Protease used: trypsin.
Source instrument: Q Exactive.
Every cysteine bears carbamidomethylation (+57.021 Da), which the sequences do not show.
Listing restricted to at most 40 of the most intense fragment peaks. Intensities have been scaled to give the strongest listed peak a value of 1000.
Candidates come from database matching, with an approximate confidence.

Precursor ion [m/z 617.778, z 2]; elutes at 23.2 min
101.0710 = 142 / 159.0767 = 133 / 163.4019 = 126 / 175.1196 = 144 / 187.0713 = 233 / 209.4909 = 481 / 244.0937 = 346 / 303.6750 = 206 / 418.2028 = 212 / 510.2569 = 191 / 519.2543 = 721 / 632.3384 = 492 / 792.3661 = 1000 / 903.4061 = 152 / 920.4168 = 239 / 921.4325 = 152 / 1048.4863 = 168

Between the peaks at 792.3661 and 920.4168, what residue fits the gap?
The match is glutamine (Q): gap 128.0507, residue mass 128.0586.

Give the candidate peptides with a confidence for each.
GEGAQCLTGGER
Reliability: 0.99
Could also be: n/a

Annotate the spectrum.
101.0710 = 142 [immonium Q] / 159.0767 = 133 [a2] / 163.4019 = 126 [?] / 175.1196 = 144 [y1] / 187.0713 = 233 [b2] / 209.4909 = 481 [?] / 244.0937 = 346 [b3] / 303.6750 = 206 [?] / 418.2028 = 212 [y4] / 510.2569 = 191 [?] / 519.2543 = 721 [y5] / 632.3384 = 492 [y6] / 792.3661 = 1000 [y7] / 903.4061 = 152 [y8-NH3] / 920.4168 = 239 [y8] / 921.4325 = 152 [?] / 1048.4863 = 168 [y10]

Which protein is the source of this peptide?
Acetaldehyde dehydrogenase 2 (acoD, A0AA88Z9Q3, Burkholderia cepacia), residues 363 to 374; number of other genes with the same peptide: 11.

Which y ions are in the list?
y1, y4, y5, y6, y7, y8 and y10.

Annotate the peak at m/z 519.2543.
m/z 519.2543 is assigned as y5, that is, the last 5 residues (TGGER), charge 1+.